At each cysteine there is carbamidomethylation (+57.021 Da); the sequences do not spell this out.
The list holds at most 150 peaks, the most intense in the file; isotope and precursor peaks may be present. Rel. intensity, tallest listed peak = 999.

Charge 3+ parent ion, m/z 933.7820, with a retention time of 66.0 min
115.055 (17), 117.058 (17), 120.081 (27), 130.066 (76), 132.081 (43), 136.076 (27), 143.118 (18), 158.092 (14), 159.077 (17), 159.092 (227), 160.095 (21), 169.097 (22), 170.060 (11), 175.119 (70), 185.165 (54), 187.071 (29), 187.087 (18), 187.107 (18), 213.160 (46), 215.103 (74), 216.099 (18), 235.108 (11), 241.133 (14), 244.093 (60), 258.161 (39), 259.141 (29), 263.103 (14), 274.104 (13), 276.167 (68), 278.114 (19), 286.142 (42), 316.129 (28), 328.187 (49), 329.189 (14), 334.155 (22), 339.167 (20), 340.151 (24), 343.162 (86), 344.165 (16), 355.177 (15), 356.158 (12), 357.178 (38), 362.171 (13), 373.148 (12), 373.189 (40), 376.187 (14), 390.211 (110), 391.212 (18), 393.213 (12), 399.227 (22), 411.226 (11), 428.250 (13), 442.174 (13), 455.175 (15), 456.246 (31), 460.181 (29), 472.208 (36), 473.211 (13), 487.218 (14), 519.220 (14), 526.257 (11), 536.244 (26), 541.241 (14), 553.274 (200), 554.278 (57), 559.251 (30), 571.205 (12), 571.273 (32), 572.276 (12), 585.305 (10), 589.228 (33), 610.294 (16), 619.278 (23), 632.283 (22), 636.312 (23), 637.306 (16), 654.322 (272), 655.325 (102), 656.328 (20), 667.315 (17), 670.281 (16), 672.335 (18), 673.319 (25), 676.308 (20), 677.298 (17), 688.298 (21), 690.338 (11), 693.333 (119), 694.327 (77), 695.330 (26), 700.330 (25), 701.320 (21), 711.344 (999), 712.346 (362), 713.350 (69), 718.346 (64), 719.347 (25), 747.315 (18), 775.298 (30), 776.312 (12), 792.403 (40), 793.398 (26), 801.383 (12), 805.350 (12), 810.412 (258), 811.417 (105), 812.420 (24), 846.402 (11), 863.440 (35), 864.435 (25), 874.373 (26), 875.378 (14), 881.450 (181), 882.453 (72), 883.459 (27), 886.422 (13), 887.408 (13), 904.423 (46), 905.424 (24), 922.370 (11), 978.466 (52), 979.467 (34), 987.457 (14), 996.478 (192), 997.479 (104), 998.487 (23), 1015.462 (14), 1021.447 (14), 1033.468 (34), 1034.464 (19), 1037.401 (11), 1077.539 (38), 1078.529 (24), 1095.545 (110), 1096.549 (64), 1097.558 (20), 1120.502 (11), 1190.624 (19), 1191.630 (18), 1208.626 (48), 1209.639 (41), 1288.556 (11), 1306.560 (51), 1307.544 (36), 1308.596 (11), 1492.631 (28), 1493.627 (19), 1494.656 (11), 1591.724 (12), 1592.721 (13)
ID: VDQLDFWESGEWVIVDAVGTYNTR
Est. probability: 99%
Modifications: none | Molecular formula: C127H183N31O41 | Error: +1.9 ppm | Bonds covered: 21 of 23 | Measured neutral mass: 2798.324 Da
Interpreted peaks: 120.081 imm F | 136.076 imm Y | 158.092 y1-NH3 | 159.077 int. GT | 159.092 imm W | 160.095 imm W iso1 | 175.119 y1 | 185.165 int. VI-CO | 187.071 int. GE | 187.107 a2 | 213.160 int. VI | 215.103 b2 | 216.099 int. NT | 235.108 int. DF-CO | 244.093 int. DQ | 259.141 y2-NH3 | 263.103 int. DF | 274.104 int. ESG | 276.167 y2 | 278.114 int. YN | 286.142 int. VDA | 316.129 int. WE | 328.187 int. IVD | 329.189 int. IVD iso1 | 334.155 int. FW | 343.162 b3 | 344.165 b3 iso1 | 357.178 int. DQL | 376.187 int. LDF | 390.211 y3 | 391.212 y3 iso1 | 399.227 int. IVDA | 428.250 a4 | 456.246 b4 | 460.181 int. WESG | 472.208 int. DQLD | 473.211 int. DQLD iso1 | 536.244 y4-NH3 | 553.274 y4 | 554.278 y4 iso1 | 571.273 b5 | 572.276 b5 iso1 | 636.312 y5-H2O | 654.322 y5 | 655.325 y5 iso1 | 656.328 y5 iso2 | 693.333 y6-H2O | 700.330 b6-H2O | 701.320 b6-NH3 | 711.344 y6 | 712.346 y6 iso1 | 713.350 y6 iso2 | 718.346 b6 | 719.347 b6 iso1 | 792.403 y7-H2O | 810.412 y7 | 811.417 y7 iso1 | 812.420 y7 iso2 | 863.440 y8-H2O | 881.450 y8 | 882.453 y8 iso1 | 883.459 y8 iso2 | 904.423 b7 | 905.424 b7 iso1 | 978.466 y9-H2O | 979.467 y9-H2O iso1 | 996.478 y9 | 997.479 y9 iso1 | 998.487 y9 iso2 | 1015.462 b8-H2O | 1033.468 b8 | 1034.464 b8 iso1 | 1077.539 y10-H2O | 1095.545 y10 | 1096.549 y10 iso1 | 1097.558 y10 iso2 | 1120.502 b9 | 1190.624 y11-H2O | 1191.630 y11-H2O iso1 | 1208.626 y11 | 1209.639 y11 iso1 | 1288.556 b11-H2O | 1306.560 b11 | 1492.631 b12 | 1493.627 b12 iso1

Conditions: The biological source of the sample is Homo sapiens. Digestion protease: trypsin. Fragment ions were generated by HCD.